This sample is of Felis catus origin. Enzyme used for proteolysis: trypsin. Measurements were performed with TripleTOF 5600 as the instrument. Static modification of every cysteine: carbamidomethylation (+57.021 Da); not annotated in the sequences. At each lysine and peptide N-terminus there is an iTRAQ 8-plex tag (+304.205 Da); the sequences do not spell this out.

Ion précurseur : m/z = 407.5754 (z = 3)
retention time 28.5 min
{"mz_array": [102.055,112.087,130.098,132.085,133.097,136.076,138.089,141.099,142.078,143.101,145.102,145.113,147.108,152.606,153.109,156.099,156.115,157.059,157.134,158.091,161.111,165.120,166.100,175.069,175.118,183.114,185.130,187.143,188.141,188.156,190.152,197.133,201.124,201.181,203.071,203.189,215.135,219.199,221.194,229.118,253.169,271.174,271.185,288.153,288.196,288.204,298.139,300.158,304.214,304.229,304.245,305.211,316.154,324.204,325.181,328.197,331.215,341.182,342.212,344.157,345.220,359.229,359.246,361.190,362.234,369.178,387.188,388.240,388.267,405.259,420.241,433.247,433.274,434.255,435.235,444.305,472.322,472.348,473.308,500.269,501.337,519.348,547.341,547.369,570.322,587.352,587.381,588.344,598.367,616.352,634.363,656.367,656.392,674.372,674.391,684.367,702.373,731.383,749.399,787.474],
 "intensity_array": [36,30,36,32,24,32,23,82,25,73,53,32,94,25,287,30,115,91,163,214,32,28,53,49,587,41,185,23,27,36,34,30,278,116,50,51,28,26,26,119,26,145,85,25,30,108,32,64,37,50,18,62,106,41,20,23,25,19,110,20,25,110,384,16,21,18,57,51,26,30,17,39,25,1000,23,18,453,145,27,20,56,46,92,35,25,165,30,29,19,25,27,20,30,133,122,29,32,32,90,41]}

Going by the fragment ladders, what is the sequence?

The precursor sits at m/z 407.5754 with charge 3+, so the neutral mass is 1219.704 Da.

For the y series, read from the C-terminus and start from water plus a proton (19.018):
y1 175.118: +156.100 = R
y2 288.204: +113.086 = L/I
y3 359.246: +71.042 = A
y4 472.322: +113.076 = L/I
y5 587.352: +115.030 = D
y6 674.391: +87.039 = S
y7 787.474: +113.083 = L/I
What remains between the final y ion and the whole peptide (MH+)? 433.24 = E with the terminal +304.21

b fragments, read from the N-terminus, starting with one proton (1.007):
b1 434.255: +433.248 = E with the terminal +304.21
b2 547.341: +113.086 = L/I
b3 634.363: +87.022 = S
b4 749.399: +115.036 = D

ELSDIALR is the matched peptide, and its calculated mass is 1219.708 Da. The steps do not tell L from I, so the letters chosen there are not shown by the ladders.

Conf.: 99%
What each peak is: 434.255 (b1), 175.118 (y1), 472.322 (y4), 359.246 (y3), 201.124 (internal LS), 158.091 (y1-NH3), 185.130 (internal IA), 587.352 (y5), 157.134 (internal IA-CO), 271.174 (y2-NH3), 674.391 (y6), 229.118 (internal DI), 342.212 (y3-NH3), 288.204 (y2), 547.341 (b2), 749.399 (b4), 300.158 (internal DIA), 305.211 (tag ion), 387.188 (internal SDIA), 519.348 (a2), 183.114 (internal LS-H2O), 787.474 (y7), 102.055 (immonium E), 731.383 (b4-H2O), 112.087 (immonium R-NH3), 634.363 (b3), 570.322 (y5-NH3), 616.352 (b3-H2O), 656.367 (y6-H2O)